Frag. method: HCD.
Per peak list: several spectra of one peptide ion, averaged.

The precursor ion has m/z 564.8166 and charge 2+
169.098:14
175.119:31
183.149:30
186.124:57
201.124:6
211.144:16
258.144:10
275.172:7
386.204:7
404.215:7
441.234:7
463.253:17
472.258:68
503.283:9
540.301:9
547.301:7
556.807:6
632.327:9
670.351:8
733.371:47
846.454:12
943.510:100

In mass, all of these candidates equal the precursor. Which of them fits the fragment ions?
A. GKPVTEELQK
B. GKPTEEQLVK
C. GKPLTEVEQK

Choice C (GKPLTEVEQK). Compare the matched b and y ions: 5 for A, 4 for B and 9 for C.

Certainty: firm
Peak assignments: 169.098 [b2-NH3]; 183.149 [internal-PL-CO]; 186.124 [b2]; 211.144 [internal-PL]; 258.144 [y2-NH3]; 275.172 [y2]; 386.204 [y3-H2O]; 404.215 [y3]; 441.234 [internal-PLTE]; 463.253 [y8-H2O^2+]; 472.258 [y8^2+]; 503.283 [y4]; 540.301 [internal-PLTEV]; 632.327 [y5]; 733.371 [y6]; 846.454 [y7]; 943.510 [y8]